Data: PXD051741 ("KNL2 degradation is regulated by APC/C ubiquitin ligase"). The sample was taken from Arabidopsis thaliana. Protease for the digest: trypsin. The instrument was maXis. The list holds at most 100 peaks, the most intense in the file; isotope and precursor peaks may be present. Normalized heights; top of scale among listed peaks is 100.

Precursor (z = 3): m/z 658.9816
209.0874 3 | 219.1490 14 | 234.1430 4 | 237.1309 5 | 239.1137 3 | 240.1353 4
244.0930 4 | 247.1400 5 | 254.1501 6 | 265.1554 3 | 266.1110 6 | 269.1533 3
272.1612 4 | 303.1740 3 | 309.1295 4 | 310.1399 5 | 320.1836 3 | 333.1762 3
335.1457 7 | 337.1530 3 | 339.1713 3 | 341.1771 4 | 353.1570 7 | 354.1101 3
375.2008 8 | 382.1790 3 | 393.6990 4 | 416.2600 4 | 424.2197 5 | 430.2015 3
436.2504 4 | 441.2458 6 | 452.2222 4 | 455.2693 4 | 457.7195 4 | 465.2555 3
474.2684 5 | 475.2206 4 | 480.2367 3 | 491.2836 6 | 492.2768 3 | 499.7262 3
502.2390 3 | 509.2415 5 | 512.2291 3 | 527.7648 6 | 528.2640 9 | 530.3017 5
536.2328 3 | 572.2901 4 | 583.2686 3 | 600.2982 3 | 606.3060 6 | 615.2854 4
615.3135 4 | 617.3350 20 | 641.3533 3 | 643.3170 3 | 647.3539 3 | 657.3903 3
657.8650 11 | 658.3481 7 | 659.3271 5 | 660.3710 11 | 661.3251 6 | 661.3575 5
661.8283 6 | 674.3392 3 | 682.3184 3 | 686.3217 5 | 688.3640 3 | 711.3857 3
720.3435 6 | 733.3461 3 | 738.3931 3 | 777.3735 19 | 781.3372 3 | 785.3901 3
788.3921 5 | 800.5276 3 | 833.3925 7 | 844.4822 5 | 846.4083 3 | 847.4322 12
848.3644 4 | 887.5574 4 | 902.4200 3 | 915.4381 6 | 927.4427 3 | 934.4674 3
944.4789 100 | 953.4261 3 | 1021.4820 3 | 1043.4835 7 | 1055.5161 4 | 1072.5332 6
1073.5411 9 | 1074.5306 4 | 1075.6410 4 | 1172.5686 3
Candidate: NTHVYAFVEHGNDLGSSK
Match probability: 99%
Could also be: n/a
PTMs: none | Formula: C86H127N25O29 | Calculated mass: 1973.9232 Da | Precursor mass error: -0.1 ppm | Bonds covered: 12 of 17
Ion assignments: [(777.3735, "y8"), (353.1570, "b3"), (833.3925, "b7"), (1043.4835, "y10"), (335.1457, "b3-H2O"), (720.3435, "y7"), (491.2836, "y5"), (606.3060, "y6"), (915.4381, "b8-NH3"), (686.3217, "b6"), (457.7195, "y9^2"), (234.1430, "y2"), (452.2222, "b4"), (615.2854, "b5")]